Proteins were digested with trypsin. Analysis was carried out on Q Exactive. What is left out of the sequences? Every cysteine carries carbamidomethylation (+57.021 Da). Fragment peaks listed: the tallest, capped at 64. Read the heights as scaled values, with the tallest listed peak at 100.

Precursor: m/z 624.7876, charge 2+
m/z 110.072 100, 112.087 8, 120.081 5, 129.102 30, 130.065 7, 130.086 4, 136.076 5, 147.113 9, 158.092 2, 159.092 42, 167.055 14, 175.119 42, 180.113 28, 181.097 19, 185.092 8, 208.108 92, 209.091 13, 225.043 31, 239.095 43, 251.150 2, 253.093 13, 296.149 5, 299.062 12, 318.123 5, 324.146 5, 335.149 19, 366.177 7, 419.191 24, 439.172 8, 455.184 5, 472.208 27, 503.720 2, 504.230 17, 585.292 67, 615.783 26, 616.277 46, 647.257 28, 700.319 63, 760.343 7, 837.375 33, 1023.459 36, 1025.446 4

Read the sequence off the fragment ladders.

With a charge of 2+, the precursor at m/z 624.7876 amounts to 1247.561 Da as a neutral molecule.

y-ion ladder, read starting at the C-terminus, from H2O plus a proton (19.018):
y1 175.119: +156.101 = R
y2 335.149: +160.030 = C(+57.02)
y3 472.208: +137.059 = H
y4 585.292: +113.084 = L/I
y5 700.319: +115.027 = D
y6 837.375: +137.056 = H
y7 1023.459: +186.084 = W
Remaining mass between the last y ion and MH+: 225.11 = a gap, perhaps P + Q

Putting the steps together: (225.11 Da)WHDLHCR. This is not a full sequence. L is written for L/I.

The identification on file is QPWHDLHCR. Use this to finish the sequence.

225.11 = QP (calculated 225.111)
Whole peptide: calculated 1247.562 Da, measured 1247.561.

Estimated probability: 0.99
Labelled peaks: 110.072: immonium H, 112.087: immonium R-NH3, 158.092: y1-NH3, 159.092: immonium W, 175.119: y1, 208.108: b2-H2O, 209.091: b2-NH3, 251.150: int. LH, 253.093: int. HD, 296.149: int. WH-CO, 318.123: y2-NH3, 324.146: int. WH, 335.149: y2, 366.177: int. HDL, 419.191: y6^2+, 439.172: int. WHD, 455.184: y3-NH3, 472.208: y3, 503.720: y7-NH3^2+, 585.292: y4, 615.783: parent-H2O^2+, 616.277: parent-NH3^2+, 647.257: b5-NH3, 700.319: y5, 760.343: b6-NH3, 837.375: y6, 1023.459: y7